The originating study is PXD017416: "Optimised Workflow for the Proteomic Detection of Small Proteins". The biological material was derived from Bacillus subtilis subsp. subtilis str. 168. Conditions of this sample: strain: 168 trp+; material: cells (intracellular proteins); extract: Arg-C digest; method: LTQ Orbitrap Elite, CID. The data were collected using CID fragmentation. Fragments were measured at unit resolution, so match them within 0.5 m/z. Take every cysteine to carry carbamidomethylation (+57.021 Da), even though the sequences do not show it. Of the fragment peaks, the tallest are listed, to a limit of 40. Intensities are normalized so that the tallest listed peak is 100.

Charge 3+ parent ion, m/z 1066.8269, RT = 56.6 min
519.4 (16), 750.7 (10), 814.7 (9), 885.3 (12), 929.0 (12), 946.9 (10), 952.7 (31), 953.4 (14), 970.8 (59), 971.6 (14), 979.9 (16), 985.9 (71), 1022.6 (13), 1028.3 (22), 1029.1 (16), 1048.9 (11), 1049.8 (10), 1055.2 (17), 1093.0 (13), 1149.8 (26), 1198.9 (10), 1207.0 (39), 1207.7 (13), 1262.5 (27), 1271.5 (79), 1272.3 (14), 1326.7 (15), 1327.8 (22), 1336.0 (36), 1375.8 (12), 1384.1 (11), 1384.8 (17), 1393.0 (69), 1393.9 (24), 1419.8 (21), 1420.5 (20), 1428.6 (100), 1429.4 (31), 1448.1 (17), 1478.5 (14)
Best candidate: NEVANEENNQ(deam)DALQ(deam)KLFSDIATRYEER
Est. probability: 0.40
Alternative assignments: NEVANEEN(deam)NQDALQ(deam)KLFSDIATRYEER - 0.10; NEVANEENN(deam)QDALQ(deam)KLFSDIATRYEER - 0.10; NEVANEEN(deam)NQ(deam)DALQKLFSDIATRYEER - 0.05
Same sequence; the site is what is uncertain.
Labelled peaks under the best match:
519.4: y8 2+
814.7: y13 2+
952.7: y24 3+
970.8: y16 2+
985.9: y25 3+
1028.3: y17 2+
1093.0: y18 2+
1207.0: y20 2+
1271.5: y21 2+
1336.0: y22 2+
1384.1: b24 2+ or y23-H2O 2+
1393.0: y23 2+
1419.8: y24-H2O 2+
1428.6: y24 2+
1448.1: b25 2+
1478.5: y25 2+